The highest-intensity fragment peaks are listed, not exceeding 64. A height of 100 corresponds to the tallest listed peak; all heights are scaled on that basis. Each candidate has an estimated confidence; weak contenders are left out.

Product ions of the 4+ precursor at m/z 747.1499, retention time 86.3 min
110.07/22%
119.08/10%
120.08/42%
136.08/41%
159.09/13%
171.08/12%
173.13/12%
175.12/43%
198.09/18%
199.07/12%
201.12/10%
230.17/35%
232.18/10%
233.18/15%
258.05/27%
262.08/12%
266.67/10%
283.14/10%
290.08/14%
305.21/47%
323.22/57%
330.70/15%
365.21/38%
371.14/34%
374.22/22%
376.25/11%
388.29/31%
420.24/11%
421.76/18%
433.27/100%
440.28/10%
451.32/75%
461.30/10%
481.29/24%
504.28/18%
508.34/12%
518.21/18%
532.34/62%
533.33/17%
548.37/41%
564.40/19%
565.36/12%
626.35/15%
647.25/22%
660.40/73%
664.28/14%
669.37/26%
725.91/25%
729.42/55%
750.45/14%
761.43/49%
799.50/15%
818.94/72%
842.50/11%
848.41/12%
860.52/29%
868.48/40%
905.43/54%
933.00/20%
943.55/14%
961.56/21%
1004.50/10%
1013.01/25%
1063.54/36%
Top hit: (tmtpro)-QVQSLTC(cam)EVDALK(tmtpro)GTNESLER (confident)
Mods: a TMTpro tag on the N-terminus, carbamidomethylation on C7 and a TMTpro tag on K13; Elemental formula: C113[13C]14H215N31[15N]4O44S; Mass error: -1.0 ppm; Bonds covered: 15 of 20; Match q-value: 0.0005; Measured neutral mass: 2984.570 Da
What each peak is: 433.27 b1, 660.40 b3, 818.94 y12^2, 532.34 b2, 729.42 b4-18, 905.43 y8, 761.43 y11^2, 305.21 intact tag, 175.12 y1, 868.48 y13^2, 1063.54 y16^2, 860.52 b5, 669.37 y9^2, 725.91 y10^2, 1013.01 y15^2, 961.56 b6, 933.00 y14^2, 504.28 y4, 290.08 internal C(cam)E, 943.55 b6-18, 173.13 internal SL-28, 848.41 y7, 262.08 internal TC(cam), 842.50 b5-18, 201.12 internal SL, 1004.50 y15-17^2

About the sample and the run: Material from Homo sapiens was analysed. The proteins had been digested by trypsin. Precursors were fragmented using HCD; instrument: Orbitrap Exploris 480.